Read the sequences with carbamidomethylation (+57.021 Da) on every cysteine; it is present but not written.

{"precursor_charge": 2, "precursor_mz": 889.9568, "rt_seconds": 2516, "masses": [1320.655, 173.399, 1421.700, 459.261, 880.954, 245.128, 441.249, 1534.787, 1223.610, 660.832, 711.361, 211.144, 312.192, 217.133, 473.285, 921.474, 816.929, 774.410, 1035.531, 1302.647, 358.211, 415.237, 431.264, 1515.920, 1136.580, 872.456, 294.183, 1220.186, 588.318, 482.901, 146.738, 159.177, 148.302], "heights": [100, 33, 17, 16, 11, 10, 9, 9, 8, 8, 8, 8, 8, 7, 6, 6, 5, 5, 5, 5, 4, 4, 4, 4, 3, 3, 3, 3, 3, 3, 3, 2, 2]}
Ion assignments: 211.144 (internal PL) | 217.133 (a(2)) | 245.128 (b(2)) | 294.183 (internal PLT-H2O) | 312.192 (internal PLT) | 358.211 (b(3)) | 431.264 (a(4)) | 441.249 (b(4)-H2O) | 459.261 (b(4)) | 473.285 (y(4)) | 588.318 (y(5)) | 660.832 (y(12) 2+) | 711.361 (y(13) 2+) | 774.410 (y(7)) | 880.954 (precursor-H2O 2+) | 921.474 (y(8)) | 1035.531 (y(9)) | 1136.580 (y(10)) | 1223.610 (y(11)) | 1302.647 (y(12)-H2O) | 1320.655 (y(12)) | 1421.700 (y(13)) | 1534.787 (y(14))
Candidate peptides:
* FPLTPSTNFSVDNLAR (confidence 0.99)
Mods: none
Formula: C80H123N21O25
Precursor error: -0.5 ppm
Cleavage: one end was not made by the enzyme

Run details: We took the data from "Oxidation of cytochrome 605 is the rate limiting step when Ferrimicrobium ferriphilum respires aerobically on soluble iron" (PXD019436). This one is from Ferrimicrobium acidiphilum DSM 19497. Proteins were proteolysed with trypsin. Spectra were acquired by HCD fragmentation; the instrument was Orbitrap Fusion.